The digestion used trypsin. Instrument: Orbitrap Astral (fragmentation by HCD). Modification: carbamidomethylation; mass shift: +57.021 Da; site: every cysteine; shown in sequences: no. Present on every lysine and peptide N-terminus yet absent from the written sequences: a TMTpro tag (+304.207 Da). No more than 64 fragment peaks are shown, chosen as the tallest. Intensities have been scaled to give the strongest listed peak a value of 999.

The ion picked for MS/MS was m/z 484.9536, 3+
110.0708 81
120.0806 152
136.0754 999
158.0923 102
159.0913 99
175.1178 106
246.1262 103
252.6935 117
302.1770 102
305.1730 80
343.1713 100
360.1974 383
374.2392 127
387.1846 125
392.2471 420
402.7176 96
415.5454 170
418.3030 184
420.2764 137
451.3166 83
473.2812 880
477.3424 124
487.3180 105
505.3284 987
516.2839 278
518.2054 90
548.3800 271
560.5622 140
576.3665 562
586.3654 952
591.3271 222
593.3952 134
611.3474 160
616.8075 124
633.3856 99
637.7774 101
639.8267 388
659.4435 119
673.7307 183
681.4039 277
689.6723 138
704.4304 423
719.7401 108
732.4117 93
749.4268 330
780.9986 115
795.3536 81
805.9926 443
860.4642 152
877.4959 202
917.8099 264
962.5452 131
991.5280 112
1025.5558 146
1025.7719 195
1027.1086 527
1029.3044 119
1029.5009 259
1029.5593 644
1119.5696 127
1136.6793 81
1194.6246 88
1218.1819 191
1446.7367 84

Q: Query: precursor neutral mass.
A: Multiplying (m/z − 1.00728) by 3 gives a neutral mass of 1451.839 Da.

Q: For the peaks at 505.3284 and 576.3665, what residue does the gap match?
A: For a gap of 71.0381, the match is alanine (A), with residue mass 71.0371.

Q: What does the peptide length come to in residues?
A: A total of 10 residues.

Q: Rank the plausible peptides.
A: SLAQYLINAR
P(correct): 99%

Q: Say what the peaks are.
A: y1 at 175.1178 | y3 at 360.1974 | y4 at 473.2812 | y5 at 586.3654 | y6 at 749.4268 | b1 at 392.2471 | b2 at 505.3284 | b3 at 576.3665 | b4 at 704.4304 | y1-NH3 at 158.0923 | y3-NH3 at 343.1713 | y7-NH3 at 860.4642 | b2-H2O at 487.3180 | immonium Y at 136.0754

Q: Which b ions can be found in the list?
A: b1, b2, b3 and b4.

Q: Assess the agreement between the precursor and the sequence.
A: From the calculated m/z, 484.9546, an error of -2.2 ppm follows.